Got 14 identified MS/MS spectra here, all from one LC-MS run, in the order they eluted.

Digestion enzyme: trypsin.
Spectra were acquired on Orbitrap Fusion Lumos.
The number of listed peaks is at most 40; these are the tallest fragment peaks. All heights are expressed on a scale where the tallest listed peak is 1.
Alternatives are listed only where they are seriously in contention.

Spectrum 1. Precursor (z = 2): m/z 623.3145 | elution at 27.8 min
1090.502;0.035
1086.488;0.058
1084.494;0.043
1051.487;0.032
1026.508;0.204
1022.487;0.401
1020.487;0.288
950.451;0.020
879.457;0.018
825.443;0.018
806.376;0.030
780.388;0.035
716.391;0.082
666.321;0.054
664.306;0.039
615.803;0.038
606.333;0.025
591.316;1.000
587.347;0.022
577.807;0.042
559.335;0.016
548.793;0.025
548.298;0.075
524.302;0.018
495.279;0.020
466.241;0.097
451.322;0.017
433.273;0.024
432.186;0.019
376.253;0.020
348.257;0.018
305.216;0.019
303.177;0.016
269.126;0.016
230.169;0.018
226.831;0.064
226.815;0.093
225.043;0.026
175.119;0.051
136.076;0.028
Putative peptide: [TMTpro]-AGM[Oxidation]AEYQR (90%)
Marked peaks:
1090.502;0.035 = none
1086.488;0.058 = none
1084.494;0.043 = none
1051.487;0.032 = none
1026.508;0.204 = none
1022.487;0.401 = none
1020.487;0.288 = none
950.451;0.020 = none
879.457;0.018 = b6-CH4SO
825.443;0.018 = none
806.376;0.030 = y7-CH4SO
780.388;0.035 = b5
716.391;0.082 = b5-CH4SO
666.321;0.054 = y5
664.306;0.039 = none
615.803;0.038 = none
606.333;0.025 = none
591.316;1.000 = parent-CH4SO 2+
587.347;0.022 = b4-CH4SO
577.807;0.042 = none
559.335;0.016 = none
548.793;0.025 = none
548.298;0.075 = none
524.302;0.018 = none
495.279;0.020 = none
466.241;0.097 = y3
451.322;0.017 = none
433.273;0.024 = b2
432.186;0.019 = none
376.253;0.020 = b1
348.257;0.018 = a1
305.216;0.019 = whole tag
303.177;0.016 = y2
269.126;0.016 = none
230.169;0.018 = none
226.831;0.064 = none
226.815;0.093 = none
225.043;0.026 = none
175.119;0.051 = y1
136.076;0.028 = immonium Y

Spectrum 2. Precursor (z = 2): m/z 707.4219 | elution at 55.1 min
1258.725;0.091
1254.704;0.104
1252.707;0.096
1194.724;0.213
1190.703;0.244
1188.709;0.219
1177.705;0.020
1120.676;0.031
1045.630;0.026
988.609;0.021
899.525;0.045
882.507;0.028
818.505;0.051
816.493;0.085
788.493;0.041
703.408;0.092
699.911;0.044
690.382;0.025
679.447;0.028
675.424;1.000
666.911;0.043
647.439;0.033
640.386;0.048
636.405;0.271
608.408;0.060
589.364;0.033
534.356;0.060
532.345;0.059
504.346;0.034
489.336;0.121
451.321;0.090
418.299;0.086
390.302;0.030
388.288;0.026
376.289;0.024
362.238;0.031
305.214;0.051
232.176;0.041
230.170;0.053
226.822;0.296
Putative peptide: [TMTpro]-GGLGNLM[Oxidation]K[TMTpro] (90%)
Marked peaks:
1258.725;0.091 = none
1254.704;0.104 = none
1252.707;0.096 = none
1194.724;0.213 = none
1190.703;0.244 = none
1188.709;0.219 = none
1177.705;0.020 = none
1120.676;0.031 = none
1045.630;0.026 = none
988.609;0.021 = y7-CH4SO
899.525;0.045 = b7-CH4SO
882.507;0.028 = y5
818.505;0.051 = y5-CH4SO
816.493;0.085 = b6
788.493;0.041 = a6
703.408;0.092 = b5
699.911;0.044 = none
690.382;0.025 = none
679.447;0.028 = none
675.424;1.000 = parent-CH4SO 2+
666.911;0.043 = none
647.439;0.033 = y3-CH4SO
640.386;0.048 = none
636.405;0.271 = none
608.408;0.060 = none
589.364;0.033 = b4
534.356;0.060 = y2-CH4SO
532.345;0.059 = b3
504.346;0.034 = a3
489.336;0.121 = none
451.321;0.090 = y1
418.299;0.086 = none
390.302;0.030 = none
388.288;0.026 = none
376.289;0.024 = none
362.238;0.031 = b1
305.214;0.051 = whole tag
232.176;0.041 = none
230.170;0.053 = none
226.822;0.296 = none

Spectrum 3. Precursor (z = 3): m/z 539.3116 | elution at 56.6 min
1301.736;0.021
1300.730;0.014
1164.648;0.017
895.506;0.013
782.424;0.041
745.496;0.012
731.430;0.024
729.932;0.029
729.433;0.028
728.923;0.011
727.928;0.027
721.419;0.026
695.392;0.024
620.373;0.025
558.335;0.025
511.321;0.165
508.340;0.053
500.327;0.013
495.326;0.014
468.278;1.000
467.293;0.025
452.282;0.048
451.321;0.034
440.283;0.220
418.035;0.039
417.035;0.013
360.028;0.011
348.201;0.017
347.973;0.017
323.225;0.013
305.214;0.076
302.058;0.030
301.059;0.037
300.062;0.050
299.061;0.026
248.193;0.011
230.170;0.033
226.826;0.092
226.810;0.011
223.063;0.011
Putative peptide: [TMTpro]-FPATISHQAALR (90%)
Marked peaks:
1301.736;0.021 = none
1300.730;0.014 = none
1164.648;0.017 = y11
895.506;0.013 = y8
782.424;0.041 = y7
745.496;0.012 = none
731.430;0.024 = none
729.932;0.029 = none
729.433;0.028 = none
728.923;0.011 = none
727.928;0.027 = none
721.419;0.026 = b4
695.392;0.024 = y6
620.373;0.025 = b3
558.335;0.025 = y5
511.321;0.165 = none
508.340;0.053 = none
500.327;0.013 = none
495.326;0.014 = none
468.278;1.000 = none
467.293;0.025 = none
452.282;0.048 = b1
451.321;0.034 = none
440.283;0.220 = none
418.035;0.039 = none
417.035;0.013 = none
360.028;0.011 = none
348.201;0.017 = y6 2+
347.973;0.017 = none
323.225;0.013 = none
305.214;0.076 = whole tag
302.058;0.030 = none
301.059;0.037 = none
300.062;0.050 = none
299.061;0.026 = none
248.193;0.011 = none
230.170;0.033 = none
226.826;0.092 = none
226.810;0.011 = none
223.063;0.011 = none

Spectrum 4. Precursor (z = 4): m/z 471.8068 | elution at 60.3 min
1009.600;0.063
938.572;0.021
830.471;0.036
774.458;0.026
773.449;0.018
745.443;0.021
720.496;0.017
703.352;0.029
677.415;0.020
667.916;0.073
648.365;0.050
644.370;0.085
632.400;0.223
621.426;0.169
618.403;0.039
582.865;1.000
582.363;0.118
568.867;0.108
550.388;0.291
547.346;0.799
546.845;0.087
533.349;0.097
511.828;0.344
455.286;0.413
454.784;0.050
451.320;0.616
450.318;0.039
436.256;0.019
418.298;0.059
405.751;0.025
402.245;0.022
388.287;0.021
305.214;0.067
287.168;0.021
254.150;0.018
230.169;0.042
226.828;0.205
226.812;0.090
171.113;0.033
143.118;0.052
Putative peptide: [TMTpro]-K[TMTpro]GDLAAVAVK[TMTpro] (99%)
Marked peaks:
1009.600;0.063 = none
938.572;0.021 = none
830.471;0.036 = none
774.458;0.026 = none
773.449;0.018 = none
745.443;0.021 = none
720.496;0.017 = y4
703.352;0.029 = none
677.415;0.020 = none
667.916;0.073 = b8 2+
648.365;0.050 = none
644.370;0.085 = none
632.400;0.223 = b7 2+
621.426;0.169 = y3
618.403;0.039 = none
582.865;1.000 = b6 2+
582.363;0.118 = none
568.867;0.108 = none
550.388;0.291 = y2
547.346;0.799 = b5 2+
546.845;0.087 = none
533.349;0.097 = none
511.828;0.344 = b4 2+
455.286;0.413 = b3 2+
454.784;0.050 = none
451.320;0.616 = y1
450.318;0.039 = none
436.256;0.019 = none
418.298;0.059 = none
405.751;0.025 = none
402.245;0.022 = none
388.287;0.021 = none
305.214;0.067 = whole tag
287.168;0.021 = none
254.150;0.018 = none
230.169;0.042 = none
226.828;0.205 = none
226.812;0.090 = none
171.113;0.033 = internal AV
143.118;0.052 = internal AV-CO

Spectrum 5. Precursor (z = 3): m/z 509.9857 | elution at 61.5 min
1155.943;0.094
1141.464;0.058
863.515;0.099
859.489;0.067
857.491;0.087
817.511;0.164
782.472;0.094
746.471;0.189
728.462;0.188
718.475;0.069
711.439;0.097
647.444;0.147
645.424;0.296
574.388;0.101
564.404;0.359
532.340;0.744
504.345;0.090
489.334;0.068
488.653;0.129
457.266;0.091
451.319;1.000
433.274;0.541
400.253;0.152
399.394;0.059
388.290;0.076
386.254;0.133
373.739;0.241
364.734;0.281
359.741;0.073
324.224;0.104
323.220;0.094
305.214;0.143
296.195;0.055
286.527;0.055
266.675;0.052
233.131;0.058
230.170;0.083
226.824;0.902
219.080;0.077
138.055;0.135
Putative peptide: [TMTpro]-QVLTAM[Oxidation]IK[TMTpro] (99%)
Marked peaks:
1155.943;0.094 = none
1141.464;0.058 = none
863.515;0.099 = none
859.489;0.067 = none
857.491;0.087 = none
817.511;0.164 = b5
782.472;0.094 = y4
746.471;0.189 = b4
728.462;0.188 = b4-H2O
718.475;0.069 = a4
711.439;0.097 = y3
647.444;0.147 = y3-CH4SO
645.424;0.296 = b3
574.388;0.101 = none
564.404;0.359 = y2
532.340;0.744 = b2
504.345;0.090 = a2
489.334;0.068 = none
488.653;0.129 = parent-CH4SO 3+
457.266;0.091 = none
451.319;1.000 = y1
433.274;0.541 = b1
400.253;0.152 = none
399.394;0.059 = none
388.290;0.076 = none
386.254;0.133 = none
373.739;0.241 = none
364.734;0.281 = none
359.741;0.073 = none
324.224;0.104 = none
323.220;0.094 = none
305.214;0.143 = whole tag
296.195;0.055 = none
286.527;0.055 = none
266.675;0.052 = none
233.131;0.058 = none
230.170;0.083 = none
226.824;0.902 = none
219.080;0.077 = internal AM[Oxidation]
138.055;0.135 = none

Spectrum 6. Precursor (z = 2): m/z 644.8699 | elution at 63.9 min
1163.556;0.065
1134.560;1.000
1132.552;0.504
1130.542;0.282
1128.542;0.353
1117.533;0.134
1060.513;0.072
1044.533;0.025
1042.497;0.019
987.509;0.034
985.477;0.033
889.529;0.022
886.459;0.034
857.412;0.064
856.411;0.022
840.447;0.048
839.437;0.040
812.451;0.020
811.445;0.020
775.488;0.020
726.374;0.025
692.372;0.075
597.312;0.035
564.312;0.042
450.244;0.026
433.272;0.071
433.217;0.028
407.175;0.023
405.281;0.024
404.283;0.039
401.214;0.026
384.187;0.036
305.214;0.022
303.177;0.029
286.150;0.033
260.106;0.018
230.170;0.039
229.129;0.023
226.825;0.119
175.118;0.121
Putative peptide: [TMTpro]-VWLANPER (90%)
Marked peaks:
1163.556;0.065 = none
1134.560;1.000 = none
1132.552;0.504 = none
1130.542;0.282 = none
1128.542;0.353 = none
1117.533;0.134 = none
1060.513;0.072 = none
1044.533;0.025 = none
1042.497;0.019 = none
987.509;0.034 = none
985.477;0.033 = none
889.529;0.022 = none
886.459;0.034 = none
857.412;0.064 = none
856.411;0.022 = none
840.447;0.048 = none
839.437;0.040 = none
812.451;0.020 = none
811.445;0.020 = none
775.488;0.020 = none
726.374;0.025 = none
692.372;0.075 = none
597.312;0.035 = none
564.312;0.042 = none
450.244;0.026 = none
433.272;0.071 = none
433.217;0.028 = none
407.175;0.023 = none
405.281;0.024 = none
404.283;0.039 = b1
401.214;0.026 = y3
384.187;0.036 = y3-NH3
305.214;0.022 = whole tag
303.177;0.029 = none
286.150;0.033 = y2-H2O
260.106;0.018 = none
230.170;0.039 = none
229.129;0.023 = none
226.825;0.119 = none
175.118;0.121 = y1
Another precursor seems to contribute: [TMTpro]-QMQFFGAR/2 at m/z 644.84, with y3 303.177, y4 450.244, b2 564.312, y5 597.312, b3 692.372, b4 839.437, y7 856.411

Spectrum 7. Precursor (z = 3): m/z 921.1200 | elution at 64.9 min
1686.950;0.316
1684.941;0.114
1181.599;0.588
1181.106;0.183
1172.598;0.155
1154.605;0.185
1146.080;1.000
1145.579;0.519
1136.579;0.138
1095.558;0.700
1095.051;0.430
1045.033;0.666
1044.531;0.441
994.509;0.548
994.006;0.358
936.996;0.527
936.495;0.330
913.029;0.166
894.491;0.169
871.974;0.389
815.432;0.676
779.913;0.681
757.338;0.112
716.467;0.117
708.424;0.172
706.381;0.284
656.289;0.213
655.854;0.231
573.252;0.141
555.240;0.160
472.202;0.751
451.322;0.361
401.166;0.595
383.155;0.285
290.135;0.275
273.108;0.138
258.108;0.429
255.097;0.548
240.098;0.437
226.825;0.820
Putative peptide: [Acetyl]-TEQATTTDELAFTRPYGEQEK[TMTpro] (99%)
Marked peaks:
1686.950;0.316 = none
1684.941;0.114 = none
1181.599;0.588 = none
1181.106;0.183 = y18 2+
1172.598;0.155 = y18-NH3 2+
1154.605;0.185 = y7
1146.080;1.000 = y17 2+ isotope
1145.579;0.519 = y17 2+
1136.579;0.138 = y7-H2O
1095.558;0.700 = y16 2+ isotope
1095.051;0.430 = y16 2+
1045.033;0.666 = y15 2+ isotope
1044.531;0.441 = y15 2+
994.509;0.548 = y14 2+ isotope
994.006;0.358 = y14 2+
936.996;0.527 = y13 2+ isotope
936.495;0.330 = y13 2+
913.029;0.166 = none
894.491;0.169 = y5
871.974;0.389 = y12 2+
815.432;0.676 = y11 2+
779.913;0.681 = y10 2+
757.338;0.112 = b7-H2O
716.467;0.117 = none
708.424;0.172 = y3
706.381;0.284 = y9 2+
656.289;0.213 = b6-H2O
655.854;0.231 = y8 2+
573.252;0.141 = b5
555.240;0.160 = b5-H2O
472.202;0.751 = b4
451.322;0.361 = y1
401.166;0.595 = b3
383.155;0.285 = b3-H2O
290.135;0.275 = none
273.108;0.138 = b2
258.108;0.429 = internal EQ
255.097;0.548 = b2-H2O
240.098;0.437 = internal EQ-H2O
226.825;0.820 = none

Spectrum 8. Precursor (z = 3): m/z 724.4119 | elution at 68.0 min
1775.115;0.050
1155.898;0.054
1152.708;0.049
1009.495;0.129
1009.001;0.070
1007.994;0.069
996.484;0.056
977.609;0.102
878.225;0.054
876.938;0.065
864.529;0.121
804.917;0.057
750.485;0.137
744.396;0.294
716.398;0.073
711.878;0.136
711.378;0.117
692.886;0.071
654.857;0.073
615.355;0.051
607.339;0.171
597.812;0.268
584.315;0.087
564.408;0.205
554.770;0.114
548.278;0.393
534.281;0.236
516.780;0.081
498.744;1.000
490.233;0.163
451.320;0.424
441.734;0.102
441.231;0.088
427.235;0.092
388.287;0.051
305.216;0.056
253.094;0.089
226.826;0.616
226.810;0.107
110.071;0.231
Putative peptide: [TMTpro]-TSNHHDVVLNWLK[TMTpro] (99%)
Marked peaks:
1775.115;0.050 = none
1155.898;0.054 = none
1152.708;0.049 = none
1009.495;0.129 = none
1009.001;0.070 = none
1007.994;0.069 = none
996.484;0.056 = b6
977.609;0.102 = y5
878.225;0.054 = none
876.938;0.065 = none
864.529;0.121 = y4
804.917;0.057 = none
750.485;0.137 = y3
744.396;0.294 = b4
716.398;0.073 = a4
711.878;0.136 = b10 2+ isotope
711.378;0.117 = b10 2+
692.886;0.071 = none
654.857;0.073 = none
615.355;0.051 = none
607.339;0.171 = b3
597.812;0.268 = b8 2+
584.315;0.087 = none
564.408;0.205 = y2
554.770;0.114 = none
548.278;0.393 = b7 2+
534.281;0.236 = none
516.780;0.081 = none
498.744;1.000 = b6 2+
490.233;0.163 = b6-NH3 2+
451.320;0.424 = y1
441.734;0.102 = none
441.231;0.088 = b5 2+
427.235;0.092 = none
388.287;0.051 = none
305.216;0.056 = whole tag
253.094;0.089 = internal HD
226.826;0.616 = none
226.810;0.107 = none
110.071;0.231 = immonium H

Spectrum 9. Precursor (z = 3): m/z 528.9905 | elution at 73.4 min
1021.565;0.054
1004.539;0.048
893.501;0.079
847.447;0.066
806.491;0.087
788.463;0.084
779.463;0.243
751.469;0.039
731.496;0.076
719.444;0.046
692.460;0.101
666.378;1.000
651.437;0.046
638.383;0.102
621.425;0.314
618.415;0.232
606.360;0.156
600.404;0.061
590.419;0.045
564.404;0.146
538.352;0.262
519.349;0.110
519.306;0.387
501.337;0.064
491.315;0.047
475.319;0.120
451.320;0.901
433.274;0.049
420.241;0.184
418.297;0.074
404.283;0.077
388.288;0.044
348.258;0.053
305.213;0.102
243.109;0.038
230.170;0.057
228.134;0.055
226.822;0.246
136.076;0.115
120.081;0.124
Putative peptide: [TMTpro]-DVFINAGIK[TMTpro] (99%)
Marked peaks:
1021.565;0.054 = b7
1004.539;0.048 = b7-NH3
893.501;0.079 = b5
847.447;0.066 = none
806.491;0.087 = none
788.463;0.084 = none
779.463;0.243 = b4
751.469;0.039 = a4
731.496;0.076 = none
719.444;0.046 = none
692.460;0.101 = y4
666.378;1.000 = b3
651.437;0.046 = none
638.383;0.102 = a3
621.425;0.314 = y3
618.415;0.232 = none
606.360;0.156 = none
600.404;0.061 = none
590.419;0.045 = none
564.404;0.146 = y2
538.352;0.262 = none
519.349;0.110 = none
519.306;0.387 = b2
501.337;0.064 = none
491.315;0.047 = a2
475.319;0.120 = none
451.320;0.901 = y1
433.274;0.049 = none
420.241;0.184 = b1
418.297;0.074 = none
404.283;0.077 = none
388.288;0.044 = none
348.258;0.053 = none
305.213;0.102 = whole tag
243.109;0.038 = internal NAG
230.170;0.057 = none
228.134;0.055 = internal IN
226.822;0.246 = none
136.076;0.115 = none
120.081;0.124 = immonium F

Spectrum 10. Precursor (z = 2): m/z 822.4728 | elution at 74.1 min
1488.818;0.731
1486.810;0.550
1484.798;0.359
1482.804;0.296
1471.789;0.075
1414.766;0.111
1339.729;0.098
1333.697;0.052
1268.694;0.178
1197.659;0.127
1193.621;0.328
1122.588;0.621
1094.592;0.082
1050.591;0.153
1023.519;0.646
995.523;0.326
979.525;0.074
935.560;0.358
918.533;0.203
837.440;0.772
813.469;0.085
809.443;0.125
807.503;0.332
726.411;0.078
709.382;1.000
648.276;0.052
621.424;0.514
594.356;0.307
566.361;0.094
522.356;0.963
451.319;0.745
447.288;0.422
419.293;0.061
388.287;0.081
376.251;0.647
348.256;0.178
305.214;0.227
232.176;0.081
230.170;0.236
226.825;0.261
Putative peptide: [TMTpro]-AAFDQWVAK[TMTpro] (99%)
Marked peaks:
1488.818;0.731 = none
1486.810;0.550 = none
1484.798;0.359 = none
1482.804;0.296 = none
1471.789;0.075 = none
1414.766;0.111 = none
1339.729;0.098 = none
1333.697;0.052 = none
1268.694;0.178 = y8
1197.659;0.127 = y7
1193.621;0.328 = b8
1122.588;0.621 = b7
1094.592;0.082 = a7
1050.591;0.153 = y6
1023.519;0.646 = b6
995.523;0.326 = a6
979.525;0.074 = none
935.560;0.358 = y5
918.533;0.203 = y5-NH3
837.440;0.772 = b5
813.469;0.085 = parent-H2O 2+
809.443;0.125 = a5
807.503;0.332 = y4
726.411;0.078 = none
709.382;1.000 = b4
648.276;0.052 = none
621.424;0.514 = y3
594.356;0.307 = b3
566.361;0.094 = a3
522.356;0.963 = y2
451.319;0.745 = y1
447.288;0.422 = b2
419.293;0.061 = a2
388.287;0.081 = none
376.251;0.647 = b1
348.256;0.178 = a1
305.214;0.227 = whole tag
232.176;0.081 = none
230.170;0.236 = none
226.825;0.261 = none

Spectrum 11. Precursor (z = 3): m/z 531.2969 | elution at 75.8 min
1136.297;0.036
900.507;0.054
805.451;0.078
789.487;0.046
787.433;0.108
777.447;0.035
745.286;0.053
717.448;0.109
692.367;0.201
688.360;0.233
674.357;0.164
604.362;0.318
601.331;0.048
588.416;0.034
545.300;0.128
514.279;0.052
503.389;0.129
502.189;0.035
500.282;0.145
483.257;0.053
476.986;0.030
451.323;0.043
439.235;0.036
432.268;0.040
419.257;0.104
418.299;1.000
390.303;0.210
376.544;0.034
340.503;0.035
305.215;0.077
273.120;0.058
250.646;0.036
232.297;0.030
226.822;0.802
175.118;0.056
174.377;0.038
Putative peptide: [TMTpro]-NWSLVSTPLDR (99%)
Marked peaks:
1136.297;0.036 = none
900.507;0.054 = y8
805.451;0.078 = b4
789.487;0.046 = none
787.433;0.108 = y7
777.447;0.035 = none
745.286;0.053 = none
717.448;0.109 = none
692.367;0.201 = b3
688.360;0.233 = y6
674.357;0.164 = b3-H2O
604.362;0.318 = none
601.331;0.048 = y5
588.416;0.034 = none
545.300;0.128 = none
514.279;0.052 = none
503.389;0.129 = none
502.189;0.035 = none
500.282;0.145 = y4
483.257;0.053 = y4-NH3
476.986;0.030 = none
451.323;0.043 = none
439.235;0.036 = none
432.268;0.040 = none
419.257;0.104 = b1
418.299;1.000 = none
390.303;0.210 = none
376.544;0.034 = none
340.503;0.035 = none
305.215;0.077 = whole tag
273.120;0.058 = y2-NH3
250.646;0.036 = y4 2+
232.297;0.030 = none
226.822;0.802 = none
175.118;0.056 = y1
174.377;0.038 = none

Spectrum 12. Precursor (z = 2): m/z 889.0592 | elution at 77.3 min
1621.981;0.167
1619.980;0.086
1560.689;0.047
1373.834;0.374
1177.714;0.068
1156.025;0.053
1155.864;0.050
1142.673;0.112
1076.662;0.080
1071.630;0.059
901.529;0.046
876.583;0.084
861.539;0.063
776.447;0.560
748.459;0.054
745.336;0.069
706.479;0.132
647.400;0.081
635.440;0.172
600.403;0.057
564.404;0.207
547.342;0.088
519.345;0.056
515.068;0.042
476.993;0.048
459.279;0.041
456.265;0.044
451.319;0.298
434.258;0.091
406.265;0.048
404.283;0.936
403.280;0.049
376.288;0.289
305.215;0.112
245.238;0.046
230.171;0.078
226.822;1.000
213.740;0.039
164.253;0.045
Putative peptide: [TMTpro]-VPVTAEGLAAIK[TMTpro] (99%)
Marked peaks:
1621.981;0.167 = none
1619.980;0.086 = none
1560.689;0.047 = none
1373.834;0.374 = y11
1177.714;0.068 = y9
1156.025;0.053 = none
1155.864;0.050 = none
1142.673;0.112 = b9
1076.662;0.080 = y8
1071.630;0.059 = b8
901.529;0.046 = b6
876.583;0.084 = y6
861.539;0.063 = none
776.447;0.560 = none
748.459;0.054 = none
745.336;0.069 = none
706.479;0.132 = y4
647.400;0.081 = none
635.440;0.172 = y3
600.403;0.057 = b3
564.404;0.207 = y2
547.342;0.088 = none
519.345;0.056 = none
515.068;0.042 = none
476.993;0.048 = none
459.279;0.041 = none
456.265;0.044 = none
451.319;0.298 = y1
434.258;0.091 = none
406.265;0.048 = none
404.283;0.936 = b1
403.280;0.049 = none
376.288;0.289 = a1
305.215;0.112 = whole tag
245.238;0.046 = none
230.171;0.078 = none
226.822;1.000 = none
213.740;0.039 = none
164.253;0.045 = none

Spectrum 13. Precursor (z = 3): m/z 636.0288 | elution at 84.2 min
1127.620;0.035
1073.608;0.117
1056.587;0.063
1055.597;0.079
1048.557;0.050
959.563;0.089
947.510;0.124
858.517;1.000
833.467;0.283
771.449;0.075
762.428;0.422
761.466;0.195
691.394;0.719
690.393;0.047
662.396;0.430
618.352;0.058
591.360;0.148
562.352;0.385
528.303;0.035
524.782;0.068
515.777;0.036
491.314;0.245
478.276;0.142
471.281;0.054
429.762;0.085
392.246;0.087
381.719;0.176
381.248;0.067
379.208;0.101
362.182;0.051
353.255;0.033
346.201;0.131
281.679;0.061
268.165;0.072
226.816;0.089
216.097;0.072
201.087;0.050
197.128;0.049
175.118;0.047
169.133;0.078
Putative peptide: [TMTpro]-SVAEAANTPVALVFGR (99%)
Marked peaks:
1127.620;0.035 = none
1073.608;0.117 = y10
1056.587;0.063 = y10-NH3
1055.597;0.079 = y10-H2O
1048.557;0.050 = b8
959.563;0.089 = y9
947.510;0.124 = b7
858.517;1.000 = y8
833.467;0.283 = b6
771.449;0.075 = none
762.428;0.422 = b5
761.466;0.195 = y7
691.394;0.719 = b4
690.393;0.047 = none
662.396;0.430 = y6
618.352;0.058 = none
591.360;0.148 = y5
562.352;0.385 = b3
528.303;0.035 = y10-H2O 2+
524.782;0.068 = none
515.777;0.036 = none
491.314;0.245 = b2
478.276;0.142 = y4
471.281;0.054 = y9-H2O 2+
429.762;0.085 = y8 2+
392.246;0.087 = b1
381.719;0.176 = none
381.248;0.067 = internal PVAL
379.208;0.101 = y3
362.182;0.051 = y3-NH3
353.255;0.033 = none
346.201;0.131 = none
281.679;0.061 = none
268.165;0.072 = internal PVA
226.816;0.089 = none
216.097;0.072 = internal NT
201.087;0.050 = internal AE
197.128;0.049 = internal PV
175.118;0.047 = y1
169.133;0.078 = internal PV-CO

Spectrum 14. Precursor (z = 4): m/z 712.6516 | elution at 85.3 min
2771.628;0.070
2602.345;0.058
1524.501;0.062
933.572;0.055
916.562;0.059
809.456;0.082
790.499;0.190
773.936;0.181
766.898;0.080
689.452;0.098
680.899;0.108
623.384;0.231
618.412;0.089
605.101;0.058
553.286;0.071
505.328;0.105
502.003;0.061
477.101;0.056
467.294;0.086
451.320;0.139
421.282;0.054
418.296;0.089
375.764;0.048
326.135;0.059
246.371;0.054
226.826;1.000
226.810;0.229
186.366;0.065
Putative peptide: [TMTpro]-LSLATPVDEAWDGPLSLNGK[TMTpro]R (90%)
Marked peaks:
2771.628;0.070 = none
2602.345;0.058 = none
1524.501;0.062 = none
933.572;0.055 = none
916.562;0.059 = none
809.456;0.082 = y12 2+
790.499;0.190 = b5
773.936;0.181 = y11 2+
766.898;0.080 = none
689.452;0.098 = b4
680.899;0.108 = y10 2+
623.384;0.231 = y9 2+
618.412;0.089 = b3
605.101;0.058 = none
553.286;0.071 = none
505.328;0.105 = b2
502.003;0.061 = none
477.101;0.056 = none
467.294;0.086 = none
451.320;0.139 = none
421.282;0.054 = none
418.296;0.089 = b1
375.764;0.048 = none
326.135;0.059 = none
246.371;0.054 = none
226.826;1.000 = none
226.810;0.229 = none
186.366;0.065 = none